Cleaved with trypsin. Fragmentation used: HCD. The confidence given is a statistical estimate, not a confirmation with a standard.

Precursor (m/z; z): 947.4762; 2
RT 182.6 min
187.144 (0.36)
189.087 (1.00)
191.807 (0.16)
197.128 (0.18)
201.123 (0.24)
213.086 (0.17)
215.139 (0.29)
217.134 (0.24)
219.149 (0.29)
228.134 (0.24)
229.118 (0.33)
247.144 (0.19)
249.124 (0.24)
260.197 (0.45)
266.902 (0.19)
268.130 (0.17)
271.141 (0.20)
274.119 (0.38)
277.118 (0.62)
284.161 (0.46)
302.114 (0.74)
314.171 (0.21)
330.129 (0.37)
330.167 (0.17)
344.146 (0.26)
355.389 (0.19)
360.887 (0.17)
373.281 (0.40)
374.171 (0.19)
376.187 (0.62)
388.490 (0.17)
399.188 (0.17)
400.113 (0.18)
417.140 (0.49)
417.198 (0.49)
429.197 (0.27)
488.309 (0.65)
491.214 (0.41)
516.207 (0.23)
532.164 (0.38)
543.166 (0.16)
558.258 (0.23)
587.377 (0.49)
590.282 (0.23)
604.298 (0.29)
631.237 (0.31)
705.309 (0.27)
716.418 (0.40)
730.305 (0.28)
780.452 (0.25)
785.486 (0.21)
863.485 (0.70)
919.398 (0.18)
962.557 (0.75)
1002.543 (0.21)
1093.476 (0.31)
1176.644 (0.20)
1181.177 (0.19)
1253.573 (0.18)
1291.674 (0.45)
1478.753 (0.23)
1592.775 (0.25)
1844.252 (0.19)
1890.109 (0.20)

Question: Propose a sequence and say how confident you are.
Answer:
1. STIDWDDVVFEVDLLK (0.99)

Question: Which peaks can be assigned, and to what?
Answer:
| m/z | ion |
|---|---|
| 260.197 | y2 |
| 373.281 | y3 |
| 488.309 | y4 |
| 587.377 | y5 |
| 716.418 | y6 |
| 863.485 | y7 |
| 962.557 | y8 |
| 1176.644 | y10 |
| 1291.674 | y11 |
| 1592.775 | y13 |
| 189.087 | b2 |
| 417.198 | b4 |
| 284.161 | b3-H2O |
| 399.188 | b4-H2O |
| 314.171 | int. DVV |
| 330.129 | int. DDV |
| 330.167 | int. TID |
| 344.146 | int. EVD |
| 376.187 | int. VFE |
| 417.140 | int. DWD |
| 429.197 | int. DDVV |
| 491.214 | int. FEVD |
| 516.207 | int. WDDV |
| 532.164 | int. DWDD |

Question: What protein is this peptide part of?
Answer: Type I restriction enzyme endonuclease subunit (hsdR, Q8KBB1), residues 910 to 925.

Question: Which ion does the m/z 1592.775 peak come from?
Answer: m/z 1592.775 is due to y13, that is, the last 13 residues (DWDDVVFEVDLLK), charge 1+.